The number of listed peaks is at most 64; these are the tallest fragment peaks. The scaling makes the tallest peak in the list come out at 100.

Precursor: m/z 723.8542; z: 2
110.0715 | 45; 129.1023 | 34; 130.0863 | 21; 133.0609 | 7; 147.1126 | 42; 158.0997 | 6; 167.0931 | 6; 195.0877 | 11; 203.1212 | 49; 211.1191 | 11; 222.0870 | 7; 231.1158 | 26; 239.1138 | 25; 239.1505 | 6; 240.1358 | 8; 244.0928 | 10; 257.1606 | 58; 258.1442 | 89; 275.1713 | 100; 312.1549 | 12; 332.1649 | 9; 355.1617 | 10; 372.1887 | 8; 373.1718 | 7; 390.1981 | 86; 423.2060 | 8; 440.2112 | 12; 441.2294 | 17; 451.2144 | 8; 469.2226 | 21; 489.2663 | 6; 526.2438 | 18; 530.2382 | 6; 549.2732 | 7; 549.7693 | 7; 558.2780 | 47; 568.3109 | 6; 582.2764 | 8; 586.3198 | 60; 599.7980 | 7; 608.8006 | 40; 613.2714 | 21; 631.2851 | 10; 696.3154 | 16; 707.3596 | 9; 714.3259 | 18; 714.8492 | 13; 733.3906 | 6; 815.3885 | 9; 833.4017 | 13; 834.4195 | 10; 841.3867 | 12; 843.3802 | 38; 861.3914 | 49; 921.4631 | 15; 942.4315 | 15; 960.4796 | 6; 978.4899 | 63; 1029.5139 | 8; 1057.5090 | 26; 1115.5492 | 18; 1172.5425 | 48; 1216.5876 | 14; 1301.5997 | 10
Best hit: MVTHGSTFPVN(deam)QK, probability 99%
Modified residues: deamidation on N11
Formula: C63H99N17O20S
Monoisotopic mass: 1445.6973 Da
Error: -2.4 ppm
Backbone bonds with an ion: 11 of 12
Precursor neutral mass: 1445.694 Da
Fragment matches: 275.1713 is y2; 258.1442 is y2-NH3; 390.1981 is y3; 978.4899 is y9; 586.3198 is y5; 257.1606 is y2-H2O; 203.1212 is a2; 861.3914 is b8; 1172.5425 is b11; 558.2780 is y10++; 110.0715 is H immonium; 147.1126 is y1; 608.8006 is y11++; 843.3802 is b8-H2O; 129.1023 is y1-H2O; 1057.5090 is b10; 231.1158 is b2; 239.1138 is int. TH; 130.0863 is y1-NH3; 469.2226 is b4; 613.2714 is b6; 1115.5492 is y10; 526.2438 is b5; 714.3259 is b7; 441.2294 is a4; 696.3154 is b7-H2O; 921.4631 is y8; 1216.5876 is y11; 714.8492 is p-H2O++; 833.4017 is a8; 440.2112 is int. PVN(deam)Q; 312.1549 is int. PVN(deam); 195.0877 is int. HG; 211.1191 is int. TH-CO; 244.0928 is int. N(deam)Q; 332.1649 is b3; 1029.5139 is a10; 451.2144 is b4-H2O; 372.1887 is y3-H2O; 549.7693 is y10-NH3++; 549.2732 is y10-H2O++; 373.1718 is y3-NH3; 599.7980 is y11-H2O++; 733.3906 is y6; 489.2663 is y4; 960.4796 is y9-H2O; 167.0931 is int. HG-CO

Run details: In terms of species, the sample is from Paracoccus denitrificans SD1. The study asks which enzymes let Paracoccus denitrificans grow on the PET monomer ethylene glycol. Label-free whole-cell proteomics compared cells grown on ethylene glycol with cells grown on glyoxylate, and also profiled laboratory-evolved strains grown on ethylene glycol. Recorded for this sample: material: cells. The enzyme used for digestion was trypsin. Instrument and fragmentation method: Orbitrap Exploris 480, HCD.